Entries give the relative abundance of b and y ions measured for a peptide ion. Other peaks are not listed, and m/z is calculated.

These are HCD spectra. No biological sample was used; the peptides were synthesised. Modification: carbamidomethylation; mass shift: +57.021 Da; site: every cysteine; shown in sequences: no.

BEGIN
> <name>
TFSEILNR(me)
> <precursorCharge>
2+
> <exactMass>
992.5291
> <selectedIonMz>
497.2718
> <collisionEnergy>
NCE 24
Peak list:
745.420:10000 <y6>
249.123:3201 <b2>
416.262:1700 <y3>
529.346:1500 <y4>
658.388:1200 <y5>
303.178:500 <y2>
336.155:400 <b3>
446.748:400 <y7++>
465.198:400 <b4>
373.214:200 <y6++>
578.282:200 <b5>
892.489:200 <y7>
189.135:100 <y1>
END

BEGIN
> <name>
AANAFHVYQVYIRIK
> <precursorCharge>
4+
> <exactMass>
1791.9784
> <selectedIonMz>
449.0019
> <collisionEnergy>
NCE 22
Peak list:
550.975:10000 <y13+++>
574.654:4800 <y14+++>
143.081:1400 <b2>
512.961:1100 <y12+++>
692.445:1000 <y5>
733.419:800 <y11++>
659.885:700 <y10++>
529.382:500 <y4>
489.282:400 <y11+++>
768.938:400 <y12++>
791.514:400 <y6>
346.726:300 <y5++>
257.124:200 <b3>
440.259:200 <y10+++>
541.821:200 <y8++>
591.356:200 <y9++>
416.298:100 <y3>
501.743:100 <b9++>
END

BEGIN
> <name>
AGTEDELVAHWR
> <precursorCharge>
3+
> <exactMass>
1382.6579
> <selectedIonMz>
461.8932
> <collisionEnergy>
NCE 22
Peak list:
656.818:10000 <y11++>
577.783:9199 <y9++>
513.262:8701 <y8++>
628.307:8398 <y10++>
569.294:4099 <y4>
129.066:2600 <b2>
455.748:2000 <y7++>
498.257:1801 <y3>
230.114:1400 <b3>
361.198:1200 <y2>
391.227:1200 <y6++>
668.363:1200 <y5>
285.151:1100 <y4++>
334.685:900 <y5++>
249.632:600 <y3++>
781.447:400 <y6>
175.119:300 <y1>
359.156:300 <b4>
716.310:200 <b7>
1025.516:200 <y8>
474.183:100 <b5>
603.226:100 <b6>
910.489:100 <y7>
END

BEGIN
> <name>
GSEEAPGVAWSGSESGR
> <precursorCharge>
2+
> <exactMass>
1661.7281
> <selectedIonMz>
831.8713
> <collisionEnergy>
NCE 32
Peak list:
1189.560:10000 <y12>
936.417:4199 <y9>
865.380:2700 <y8>
595.283:2600 <y12++>
679.301:2300 <y7>
592.269:1200 <y6>
1092.507:1200 <y11>
1260.597:800 <y13>
319.172:700 <y3>
1035.485:600 <y10>
274.103:500 <b3>
403.146:500 <b4>
474.183:500 <b5>
727.326:500 <b8>
175.119:400 <y1>
145.061:300 <b2>
630.802:300 <y13++>
448.215:200 <y4>
535.247:200 <y5>
798.363:200 <b9>
1389.639:200 <y14>
232.140:100 <y2>
628.257:100 <b7>
END

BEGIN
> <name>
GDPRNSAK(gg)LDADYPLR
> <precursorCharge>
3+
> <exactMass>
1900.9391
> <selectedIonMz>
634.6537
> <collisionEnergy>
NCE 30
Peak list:
849.410:10000 <y7>
548.319:7100 <y4>
734.383:5898 <y6>
962.494:4800 <y8>
663.346:4099 <y5>
385.256:2800 <y3>
470.733:2300 <b8++>
865.453:1899 <y14++>
698.322:1801 <b7>
527.275:1500 <b9++>
175.119:1000 <y1>
602.820:900 <y9++>
940.460:800 <b8>
584.789:600 <b10++>
173.056:500 <b2>
620.307:300 <b11++>
627.284:300 <b6>
677.821:300 <b12++>
288.203:200 <y2>
481.751:200 <y8++>
540.253:200 <b5>
1204.632:200 <y9>
193.132:100 <y3++>
349.664:100 <b7++>
426.210:100 <b4>
759.353:100 <b13++>
816.926:100 <y13++>
END

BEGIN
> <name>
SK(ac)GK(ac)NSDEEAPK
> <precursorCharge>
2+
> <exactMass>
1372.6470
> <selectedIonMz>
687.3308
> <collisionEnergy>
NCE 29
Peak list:
244.166:10000 <y2>
889.390:3000 <y8>
1130.496:2700 <b10>
315.203:2600 <y3>
801.374:1899 <b7>
573.288:1400 <y5>
775.347:1300 <y7>
930.416:1100 <b8>
1059.459:1000 <b9>
444.245:900 <y4>
147.113:800 <y1>
599.315:500 <b5>
688.315:400 <y6>
530.233:200 <b9++>
686.347:200 <b6>
465.712:100 <b8++>
END

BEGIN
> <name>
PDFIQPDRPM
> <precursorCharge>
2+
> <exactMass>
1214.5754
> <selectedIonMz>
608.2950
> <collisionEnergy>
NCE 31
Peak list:
615.292:10000 <y5>
360.155:6499 <b3>
743.350:4700 <y6>
213.087:4399 <b2>
856.435:2300 <y7>
1003.503:2000 <y8>
1118.530:1600 <y9>
473.239:1400 <b4>
601.298:1200 <b5>
403.212:1000 <y3>
247.111:800 <y2>
150.058:600 <y1>
518.239:300 <y4>
485.243:200 <b8++>
969.479:200 <b8>
372.179:100 <y6++>
END

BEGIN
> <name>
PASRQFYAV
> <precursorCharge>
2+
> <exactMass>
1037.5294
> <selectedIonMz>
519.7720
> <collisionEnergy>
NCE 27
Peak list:
461.233:10000 <b8++>
425.714:8501 <b7++>
850.421:6802 <b7>
921.458:5498 <b8>
687.357:4299 <b6>
189.123:4099 <y2>
870.447:3301 <y7>
941.484:2900 <y8>
118.086:2800 <y1>
344.182:2800 <b6++>
169.097:1200 <b2>
540.289:700 <b5>
352.187:600 <y3>
270.648:400 <b5++>
END

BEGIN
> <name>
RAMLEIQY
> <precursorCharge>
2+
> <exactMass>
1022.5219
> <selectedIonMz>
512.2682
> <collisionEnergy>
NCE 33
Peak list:
601.313:10000 <b5>
714.397:3301 <b6>
182.081:2300 <y1>
842.455:2200 <b7>
472.270:1200 <b4>
359.186:400 <b3>
310.140:300 <y2>
END

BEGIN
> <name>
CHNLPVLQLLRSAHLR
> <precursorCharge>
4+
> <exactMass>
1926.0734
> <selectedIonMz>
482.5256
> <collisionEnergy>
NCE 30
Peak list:
603.875:10000 <y10++>
547.333:7402 <y9++>
525.224:5200 <b4>
483.304:3501 <y8++>
653.409:2600 <y11++>
721.345:2000 <b6>
412.140:1700 <b3>
701.936:1700 <y12++>
311.642:1500 <b5++>
298.097:1200 <b2>
426.762:900 <y7++>
175.119:800 <y1>
468.293:700 <y12+++>
622.277:700 <b5>
402.919:600 <y10+++>
263.116:200 <b4++>
361.176:100 <b6++>
370.220:100 <y6++>
583.331:100 <y5>
834.429:100 <b7>
END

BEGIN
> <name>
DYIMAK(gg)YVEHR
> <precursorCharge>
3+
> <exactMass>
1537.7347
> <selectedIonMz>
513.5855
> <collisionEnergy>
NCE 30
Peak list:
574.287:10000 <y8++>
630.830:7402 <y9++>
703.352:5098 <y5>
508.767:5000 <y7++>
279.098:4199 <b2>
473.249:2700 <y6++>
441.220:2400 <y3>
540.289:2200 <y4>
312.178:2000 <y2>
1016.527:1899 <y7>
945.490:1300 <y6>
175.119:1200 <y1>
392.182:700 <b3>
1147.568:300 <y8>
712.361:200 <y10++>
836.397:200 <b6>
270.648:100 <y4++>
352.180:100 <y5++>
END

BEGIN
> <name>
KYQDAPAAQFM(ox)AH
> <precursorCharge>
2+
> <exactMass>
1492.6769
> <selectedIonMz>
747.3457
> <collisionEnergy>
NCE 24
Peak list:
888.403:10000 <y8>
156.077:7026 <y1>
606.288:6484 <b5>
535.251:4595 <b4>
959.440:3242 <y9>
227.114:2703 <y2>
292.166:2162 <b2>
521.218:2162 <y4>
1074.467:2162 <y10>
420.224:1892 <b3>
683.298:1892 <y12++>
720.313:1621 <y6>
374.149:1351 <y3>
649.276:1351 <y5>
845.415:1351 <b8>
973.474:1351 <b9>
1338.615:1351 <b12>
774.378:1081 <b7>
1202.526:1081 <y11>
1120.542:811 <b10>
560.775:540 <b10++>
601.767:540 <y11++>
634.292:540 <b11++>
669.811:540 <b12++>
791.350:540 <y7>
1267.578:540 <b11>
1365.589:540 <y12>
444.705:270 <y8++>
487.241:270 <b9++>
END